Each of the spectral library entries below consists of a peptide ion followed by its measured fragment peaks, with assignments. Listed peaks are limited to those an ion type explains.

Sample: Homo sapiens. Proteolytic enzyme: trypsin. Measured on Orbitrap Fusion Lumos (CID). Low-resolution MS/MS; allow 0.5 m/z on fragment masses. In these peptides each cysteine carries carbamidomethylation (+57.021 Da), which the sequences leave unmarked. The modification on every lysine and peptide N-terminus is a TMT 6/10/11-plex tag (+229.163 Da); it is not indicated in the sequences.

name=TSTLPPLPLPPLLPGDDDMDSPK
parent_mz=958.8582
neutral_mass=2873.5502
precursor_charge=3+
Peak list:
1570.99:5% b13+i
1569.91:6% b13
1306.62:17% y10+i
1305.51:32% y10
1150.71:30% b9+i
1149.73:49% b9
1132.67:9% b9-NH3
1122.32:34% y19^2
940.55:8% b7+i
939.53:24% b7
863.66:100% y14^2
785.75:27% b13^2
729.11:8% b12^2
709.97:7% y11^2
675.48:4% y4
653.42:23% y10^2
633.36:5% b4+i
632.38:21% b4
614.37:2% b4-H2O
560.33:4% y3
518.66:8% y7^2
473.36:5% y2
376.25:2% y1
Match probability: 99%